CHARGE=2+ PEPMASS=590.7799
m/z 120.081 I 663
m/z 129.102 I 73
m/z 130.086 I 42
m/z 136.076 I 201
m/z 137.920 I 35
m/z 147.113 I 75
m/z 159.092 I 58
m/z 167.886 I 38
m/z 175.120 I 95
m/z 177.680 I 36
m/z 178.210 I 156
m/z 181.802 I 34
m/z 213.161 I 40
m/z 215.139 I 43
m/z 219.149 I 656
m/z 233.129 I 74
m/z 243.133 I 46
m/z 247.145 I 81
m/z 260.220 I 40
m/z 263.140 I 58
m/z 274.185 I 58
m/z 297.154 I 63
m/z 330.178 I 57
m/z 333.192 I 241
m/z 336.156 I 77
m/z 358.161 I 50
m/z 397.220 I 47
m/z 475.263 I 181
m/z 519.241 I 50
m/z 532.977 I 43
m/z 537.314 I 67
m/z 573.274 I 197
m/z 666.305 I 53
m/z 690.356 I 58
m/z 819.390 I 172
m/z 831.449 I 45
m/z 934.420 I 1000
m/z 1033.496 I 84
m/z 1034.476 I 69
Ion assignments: {"y1": 147.113, "y2": 333.192, "y5": 690.356, "y6": 819.390, "y7": 934.420, "y8": 1033.496, "b2": 247.145, "y1-H2O": 129.102, "y1-NH3": 130.086, "a2": 219.149, "int(EL-CO)": 215.139, "int(EL)": 243.133, "int(DEL)": 358.161, "immonium F": 120.081, "immonium W": 159.092}
Match: FVDELEDWK
ID confidence: 99%
Other candidates: nothing close
Mods: none
Formula: C55H77N11O18
Mass error: +0.4 ppm
Explained intensity: 65%
Bond coverage: 6 of 8
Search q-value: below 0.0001
Protein: Centrosomal protein of 120 kDa-like (LOC113503440, A0A7E5WLJ1)
Location: 541-549
Species: Trichoplusia ni
Observed mass: 1179.545 Da
Order not shown by the fragments: L5-D7

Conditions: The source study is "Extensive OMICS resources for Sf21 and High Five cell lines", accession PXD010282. Species listed for the study: Spodoptera frugiperda and Trichoplusia ni. The sample: strain: High Five; material: cells; extract: tryptic peptides, high pH reversed-phase prefractionated; method: MaxQuant Andromeda peak list, HCD FTMS. Protein cleavage by trypsin. The peak lists were processed by MaxQuant, which moves fragments of known charge to their 1+ m/z.